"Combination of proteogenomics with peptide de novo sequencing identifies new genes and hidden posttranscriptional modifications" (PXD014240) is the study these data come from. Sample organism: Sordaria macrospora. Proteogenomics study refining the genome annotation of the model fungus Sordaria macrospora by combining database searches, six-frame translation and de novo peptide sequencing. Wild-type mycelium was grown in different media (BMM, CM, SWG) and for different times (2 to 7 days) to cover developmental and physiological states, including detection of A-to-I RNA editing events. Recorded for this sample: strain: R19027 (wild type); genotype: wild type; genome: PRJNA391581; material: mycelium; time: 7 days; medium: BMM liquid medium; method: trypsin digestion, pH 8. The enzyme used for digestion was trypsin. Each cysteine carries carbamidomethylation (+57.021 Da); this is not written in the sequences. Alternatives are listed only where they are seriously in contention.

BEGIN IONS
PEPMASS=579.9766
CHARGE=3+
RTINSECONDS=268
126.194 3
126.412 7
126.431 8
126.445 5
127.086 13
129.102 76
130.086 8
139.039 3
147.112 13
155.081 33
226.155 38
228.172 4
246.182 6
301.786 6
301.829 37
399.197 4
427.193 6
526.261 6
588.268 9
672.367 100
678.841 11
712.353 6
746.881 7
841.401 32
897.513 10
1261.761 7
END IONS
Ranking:
1) GPVKADGSEPKPSNQVK 0.90
Modifications: none
Molecular formula: C74H124N22O26
Theoretical neutral mass: 1736.9057 Da
Precursor error: +1.3 ppm
Intensity explained: 79%
Neutral mass: 1736.908 Da
Cleavage: one end was not made by the enzyme
Labelled peaks:
127.09 → a2
129.10 → y1-H2O
130.09 → y1-NH3
147.11 → y1
155.08 → b2
226.16 → a3
228.17 → y2-H2O
246.18 → y2
427.19 → internal PSNQ
526.26 → internal PSNQV
672.37 → y6
678.84 → y13^2+
746.88 → b15^2+
841.40 → b9
897.51 → y8